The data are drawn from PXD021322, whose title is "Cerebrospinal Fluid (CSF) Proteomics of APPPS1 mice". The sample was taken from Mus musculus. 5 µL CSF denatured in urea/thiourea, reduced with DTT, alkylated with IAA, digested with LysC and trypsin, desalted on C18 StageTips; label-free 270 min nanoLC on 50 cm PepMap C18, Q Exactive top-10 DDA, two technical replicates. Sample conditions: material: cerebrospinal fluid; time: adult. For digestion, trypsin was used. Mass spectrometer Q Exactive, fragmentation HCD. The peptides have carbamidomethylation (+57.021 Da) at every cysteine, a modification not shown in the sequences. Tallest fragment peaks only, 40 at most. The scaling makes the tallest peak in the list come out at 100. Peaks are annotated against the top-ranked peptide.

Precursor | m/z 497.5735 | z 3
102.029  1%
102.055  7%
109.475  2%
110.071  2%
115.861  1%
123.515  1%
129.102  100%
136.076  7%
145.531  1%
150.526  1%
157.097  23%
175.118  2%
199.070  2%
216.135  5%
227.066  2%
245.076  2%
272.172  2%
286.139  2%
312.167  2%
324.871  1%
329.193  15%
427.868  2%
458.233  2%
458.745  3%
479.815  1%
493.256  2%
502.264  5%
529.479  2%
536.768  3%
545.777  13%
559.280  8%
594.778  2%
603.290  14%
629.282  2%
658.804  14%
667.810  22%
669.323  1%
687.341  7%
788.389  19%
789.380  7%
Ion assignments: [(175.12, "y1 +R"), (272.17, "y2 +P"), (329.19, "y3 +G"), (458.23, "y4 +E"), (559.28, "y5 +T"), (687.34, "y6 +Q"), (788.39, "y7 +T"), (458.75, "y8²⁺ +K"), (502.26, "y9²⁺ +S"), (545.78, "y10²⁺ +S"), (603.29, "y11²⁺ +D"), (667.81, "y12²⁺ +E"), (157.10, "b2 +GV"), (286.14, "b3 +E"), (658.80, "b13²⁺"), (312.17, "y3-NH3"), (669.32, "y6-H2O"), (493.26, "y9-H2O²⁺"), (536.77, "y10-H2O²⁺"), (594.78, "y11-NH3²⁺"), (129.10, "a2"), (216.14, "internal SK"), (227.07, "internal ED-H2O"), (245.08, "internal ED"), (102.06, "imm(E)")]
Proposed sequence: GVEDSSKTQTEGPR
Probability correct: 0.99
Alternatives: none found
Formula: C59H99N19O26
Theoretical neutral mass: 1489.7009 Da
Precursor mass error: -1.5 ppm
Explained intensity: 89%
Backbone bonds with an ion: 12 of 13
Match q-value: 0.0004
Species: Mus musculus
Neutral mass: 1489.699 Da